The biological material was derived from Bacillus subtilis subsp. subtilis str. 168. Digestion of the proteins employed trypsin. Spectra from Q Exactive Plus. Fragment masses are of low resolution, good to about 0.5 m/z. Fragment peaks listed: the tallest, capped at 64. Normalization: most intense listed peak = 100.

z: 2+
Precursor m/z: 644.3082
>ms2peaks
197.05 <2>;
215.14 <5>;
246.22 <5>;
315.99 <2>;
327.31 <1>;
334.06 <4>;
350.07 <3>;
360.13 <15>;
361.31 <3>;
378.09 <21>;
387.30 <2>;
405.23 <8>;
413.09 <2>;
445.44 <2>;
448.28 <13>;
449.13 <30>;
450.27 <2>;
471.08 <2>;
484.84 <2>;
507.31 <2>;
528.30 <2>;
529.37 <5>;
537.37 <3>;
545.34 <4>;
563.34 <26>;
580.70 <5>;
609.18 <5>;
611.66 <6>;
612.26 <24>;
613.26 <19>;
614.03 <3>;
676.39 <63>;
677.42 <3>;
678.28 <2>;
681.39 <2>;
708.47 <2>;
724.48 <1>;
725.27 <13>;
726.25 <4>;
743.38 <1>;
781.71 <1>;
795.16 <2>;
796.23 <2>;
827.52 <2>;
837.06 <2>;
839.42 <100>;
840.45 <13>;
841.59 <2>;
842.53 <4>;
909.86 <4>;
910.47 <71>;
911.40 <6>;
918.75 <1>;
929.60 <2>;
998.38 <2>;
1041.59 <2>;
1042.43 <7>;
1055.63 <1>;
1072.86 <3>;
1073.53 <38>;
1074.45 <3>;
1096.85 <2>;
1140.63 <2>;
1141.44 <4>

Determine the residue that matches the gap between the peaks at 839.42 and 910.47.
Between the peaks lies a gap of 71.05, matching alanine (A), for which the residue mass is 71.04.

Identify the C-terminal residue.
Lysine (K)

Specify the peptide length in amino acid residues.
11 residues.

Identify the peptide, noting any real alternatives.
[Delta:H(2)C(2)]-TSYAYIDSDVK
Certainty: probable

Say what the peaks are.
y2 = 246.22 | y4 = 448.28 | y5 = 563.34 | y6 = 676.39 | y7 = 839.42 | y8 = 910.47 | y9 = 1073.53 | y9++ = 537.37 | y10++ = 580.70 | b2 = 215.14 | b3 = 378.09 | b4 = 449.13 | b5 = 612.26 | b6 = 725.27 | b9 = 1042.43 | b10 = 1141.44 | y5-H2O = 545.34 | b3-H2O = 360.13 | b4 13C = 450.27 | y6 13C = 677.42 | b6 13C = 726.25 | y8 13C = 911.40 | y9 13C = 1074.45

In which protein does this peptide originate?
IrrE N-terminal-like domain-containing protein (Q84BM7), residues 45 to 55.

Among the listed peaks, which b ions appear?
b2, b3, b4, b5, b6, b9 and b10.

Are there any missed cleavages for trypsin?
No, none.